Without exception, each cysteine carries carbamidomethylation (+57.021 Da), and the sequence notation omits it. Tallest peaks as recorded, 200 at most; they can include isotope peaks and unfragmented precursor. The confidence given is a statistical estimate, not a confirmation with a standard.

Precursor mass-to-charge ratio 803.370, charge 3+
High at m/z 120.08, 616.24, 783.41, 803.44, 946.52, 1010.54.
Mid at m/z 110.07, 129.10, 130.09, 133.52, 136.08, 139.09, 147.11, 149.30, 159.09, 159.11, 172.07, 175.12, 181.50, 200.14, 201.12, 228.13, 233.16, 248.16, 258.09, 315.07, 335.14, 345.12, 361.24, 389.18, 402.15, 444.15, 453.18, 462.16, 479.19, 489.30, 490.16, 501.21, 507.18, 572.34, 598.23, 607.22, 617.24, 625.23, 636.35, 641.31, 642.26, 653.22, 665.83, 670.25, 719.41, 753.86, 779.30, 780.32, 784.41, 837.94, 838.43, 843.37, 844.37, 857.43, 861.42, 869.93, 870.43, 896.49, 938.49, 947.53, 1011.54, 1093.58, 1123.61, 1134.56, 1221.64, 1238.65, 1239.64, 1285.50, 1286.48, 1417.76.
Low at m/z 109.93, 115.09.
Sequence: GDGNYYPCSGVDINLFM(+15.99)QLTK
Probability: 99%
Modified residues: oxidation on M17 | Theoretical neutral mass: 2407.0824 Da | Share of listed intensity explained: 58% | Bonds covered: 12 of 20 | From protein: Rhoptry neck protein RON8 (RON8, S8F1T4) | Residues: 1863-1883 | Stretches of unproven order: G1-Y5, P7-V11
Peak identities: Imm-F at 120.08, y1-H2O at 129.10, y1-NH3 at 130.09, Imm-Y at 136.08, y1 at 147.11, IN-CO internal at 200.14, IN internal at 228.13, y2 at 248.16, PC internal at 258.09, GNY internal at 335.14, PCS internal at 345.12, y3 at 361.24, M(+15.99)QL internal at 389.18, a5 at 479.19, y4 at 489.30, b5-NH3 at 490.16, PCSGV internal at 501.21, b5 at 507.18, PCSGVD internal at 616.24, PCSGVD internal isotope at 617.24, y5 at 636.35, a6 at 642.26, b6-NH3 at 653.22, b6 at 670.25, y6-CH4SO at 719.41, y6 at 783.41, y6 isotope at 784.41, y15-NH3++ at 861.42, y15++ at 869.93, y15++ isotope at 870.43, y7 at 896.49, y8 at 1010.54, y8 isotope at 1011.54, y9 at 1123.61, y10-NH3 at 1221.64, y10 at 1238.65, y10 isotope at 1239.64, b12 at 1285.50, y13-CH4SO at 1417.76

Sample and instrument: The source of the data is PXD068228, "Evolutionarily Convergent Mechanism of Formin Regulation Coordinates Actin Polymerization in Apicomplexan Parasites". The sample was taken from Toxoplasma gondii ME49. Experimental condition: strain: ME49; extract: in-gel tryptic digest. Proteins were digested with trypsin. Mass spectrometer: Orbitrap Eclipse.